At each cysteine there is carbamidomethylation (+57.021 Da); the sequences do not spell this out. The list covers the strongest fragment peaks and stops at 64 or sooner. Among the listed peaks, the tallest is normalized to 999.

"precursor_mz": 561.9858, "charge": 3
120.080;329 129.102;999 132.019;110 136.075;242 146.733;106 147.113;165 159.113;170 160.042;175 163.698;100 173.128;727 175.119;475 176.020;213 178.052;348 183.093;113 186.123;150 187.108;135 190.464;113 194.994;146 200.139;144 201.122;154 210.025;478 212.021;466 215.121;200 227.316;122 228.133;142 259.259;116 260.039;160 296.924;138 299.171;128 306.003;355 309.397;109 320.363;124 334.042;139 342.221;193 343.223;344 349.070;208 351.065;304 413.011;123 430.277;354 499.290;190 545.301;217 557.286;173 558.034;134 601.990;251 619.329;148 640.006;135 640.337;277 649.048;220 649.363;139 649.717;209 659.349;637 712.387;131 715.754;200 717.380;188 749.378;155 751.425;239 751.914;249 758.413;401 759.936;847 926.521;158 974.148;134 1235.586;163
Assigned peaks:
175.12: y1 +R
430.28: y4 +GVV
545.30: y5 +D
659.35: y6 +N
758.41: y7 +V
201.12: b2 +SL
926.52: b9
712.39: b7-H2O
619.33: b12-NH3 2+
173.13: a2
Top candidate: SLQVKSSPVVNDGVVR, highly likely
Modifications: none; Error: +2.4 ppm; Matched intensity: 23%; Cleavages seen: 6 of 15; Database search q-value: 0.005; Organism: Homo sapiens; Precursor neutral mass: 1682.936 Da; Order taken from the database: S1-L2, Q3-V9, G13-V15

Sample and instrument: Species in the dataset: Homo sapiens and Mus musculus. Digestion enzyme: trypsin. Instrument used: Q Exactive.